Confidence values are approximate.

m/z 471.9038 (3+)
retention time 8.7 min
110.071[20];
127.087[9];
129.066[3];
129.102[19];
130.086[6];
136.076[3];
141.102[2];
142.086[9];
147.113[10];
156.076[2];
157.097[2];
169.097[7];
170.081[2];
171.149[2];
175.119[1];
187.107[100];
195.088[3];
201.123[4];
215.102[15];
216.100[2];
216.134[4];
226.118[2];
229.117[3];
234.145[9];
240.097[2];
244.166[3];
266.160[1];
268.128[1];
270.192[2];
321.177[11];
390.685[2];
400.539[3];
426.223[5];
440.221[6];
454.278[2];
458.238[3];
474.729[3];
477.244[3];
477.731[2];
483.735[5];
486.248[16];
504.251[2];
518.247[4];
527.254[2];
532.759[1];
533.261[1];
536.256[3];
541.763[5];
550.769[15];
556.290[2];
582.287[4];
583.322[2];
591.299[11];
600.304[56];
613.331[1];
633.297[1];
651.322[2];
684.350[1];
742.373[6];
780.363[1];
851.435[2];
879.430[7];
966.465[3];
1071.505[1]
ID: N[Deamidated]VVEVREEHSSK
Confidence in the match: 99%
Next best: none
Modifications: deamidation on N1 | Elemental formula: C58H96N18O23 | Theoretical neutral mass: 1412.6896 Da | Matched intensity: 73% | Backbone bonds with an ion: 7 of 11 | Protein match: Semenogelin-1 (SEMG1, P04279) | Protein positions: 222-233 | Taxon: Homo sapiens | Precursor neutral mass: 1412.690 Da | Order not shown by the fragments: N1-V2, V5-E8
Fragment matches: 110.071 = H immonium | 129.102 = y1-H2O | 130.086 = y1-NH3 | 147.113 = y1 | 187.107 = a2 | 201.123 = internal VE-CO | 215.102 = b2 | 216.134 = y2-H2O | 229.117 = internal VE | 234.145 = y2 | 321.177 = y3 | 400.539 = y10³⁺ | 440.221 = y4-H2O | 458.238 = y4 | 477.244 = y8-H2O²⁺ | 477.731 = y8-NH3²⁺ | 486.248 = y8²⁺ | 541.763 = y9-H2O²⁺ | 550.769 = y9²⁺ | 591.299 = y10-H2O²⁺ | 600.304 = y10²⁺

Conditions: The sample was prepared from Homo sapiens. The sample: material: seminal plasma. Fragmentation technique: HCD.